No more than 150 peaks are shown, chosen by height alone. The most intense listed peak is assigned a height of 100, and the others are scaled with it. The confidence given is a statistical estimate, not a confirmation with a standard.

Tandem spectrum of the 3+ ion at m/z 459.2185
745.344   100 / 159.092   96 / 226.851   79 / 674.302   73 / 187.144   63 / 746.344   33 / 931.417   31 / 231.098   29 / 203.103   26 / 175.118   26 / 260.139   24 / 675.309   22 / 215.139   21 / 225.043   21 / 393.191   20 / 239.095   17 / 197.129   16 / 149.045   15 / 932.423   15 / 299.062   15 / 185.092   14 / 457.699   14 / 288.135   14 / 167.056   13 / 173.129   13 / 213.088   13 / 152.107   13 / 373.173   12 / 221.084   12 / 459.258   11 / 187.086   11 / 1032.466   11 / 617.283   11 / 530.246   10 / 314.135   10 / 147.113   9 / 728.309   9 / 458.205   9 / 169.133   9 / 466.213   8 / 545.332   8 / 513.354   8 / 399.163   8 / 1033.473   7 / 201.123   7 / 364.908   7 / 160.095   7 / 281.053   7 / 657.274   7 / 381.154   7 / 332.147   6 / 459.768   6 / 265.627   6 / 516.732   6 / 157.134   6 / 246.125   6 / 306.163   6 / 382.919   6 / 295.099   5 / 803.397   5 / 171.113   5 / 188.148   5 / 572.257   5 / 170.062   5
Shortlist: not identified
Observed mass: 1374.634 Da

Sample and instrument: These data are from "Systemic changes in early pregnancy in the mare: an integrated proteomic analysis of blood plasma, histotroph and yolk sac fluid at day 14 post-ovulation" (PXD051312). Organism of origin: Equus caballus. Recorded for this sample: health: non-pregnant; time: day 14 post-ovulation. The peptides come from proteins digested with trypsin. Fragmentation: HCD.